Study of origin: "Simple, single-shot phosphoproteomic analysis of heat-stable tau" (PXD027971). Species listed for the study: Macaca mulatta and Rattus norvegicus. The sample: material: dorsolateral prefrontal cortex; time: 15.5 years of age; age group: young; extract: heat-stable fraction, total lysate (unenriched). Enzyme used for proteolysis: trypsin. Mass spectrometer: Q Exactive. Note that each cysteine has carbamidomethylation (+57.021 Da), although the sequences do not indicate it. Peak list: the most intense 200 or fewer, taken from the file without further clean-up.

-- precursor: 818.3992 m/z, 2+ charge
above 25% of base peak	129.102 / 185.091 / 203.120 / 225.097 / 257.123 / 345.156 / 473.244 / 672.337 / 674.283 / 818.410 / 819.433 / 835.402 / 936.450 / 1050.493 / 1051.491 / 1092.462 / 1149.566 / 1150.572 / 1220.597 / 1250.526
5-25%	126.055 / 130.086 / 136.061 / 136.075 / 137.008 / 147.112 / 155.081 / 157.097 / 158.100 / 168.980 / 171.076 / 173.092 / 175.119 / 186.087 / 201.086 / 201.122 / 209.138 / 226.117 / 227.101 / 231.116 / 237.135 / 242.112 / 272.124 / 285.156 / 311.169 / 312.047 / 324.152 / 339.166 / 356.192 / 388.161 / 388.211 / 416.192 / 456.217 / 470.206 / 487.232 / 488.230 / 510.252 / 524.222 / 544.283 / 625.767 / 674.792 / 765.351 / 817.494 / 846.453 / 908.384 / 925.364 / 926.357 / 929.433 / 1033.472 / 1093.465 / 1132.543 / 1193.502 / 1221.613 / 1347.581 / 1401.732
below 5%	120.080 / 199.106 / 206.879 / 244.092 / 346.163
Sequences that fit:
1) MVNAAVNTYGAAPGGSR 0.99
Formula: C68H110N22O23S; Explained intensity: 48%; Bonds covered: 11 of 16; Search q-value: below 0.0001; Species: Macaca mulatta; Measured neutral mass: 1634.784 Da
Peak annotations: 136.075 = immonium Y, 155.081 = int(PG), 175.119 = y1, 186.087 = int(NA), 203.120 = a2, 226.117 = int(APG), 231.116 = b2, 257.123 = int(NAA), 285.156 = int(VNA), 345.156 = b3, 346.163 = b3 iso1, 356.192 = int(VNAA), 416.192 = b4, 456.217 = y5-NH3, 470.206 = b5-NH3, 473.244 = y5, 487.232 = b5, 544.283 = y6, 672.337 = y8, 835.402 = y9, 936.450 = y10, 1033.472 = y11-NH3, 1050.493 = y11, 1051.491 = y11 iso1, 1132.543 = y12-NH3, 1149.566 = y12, 1150.572 = y12 iso1, 1220.597 = y13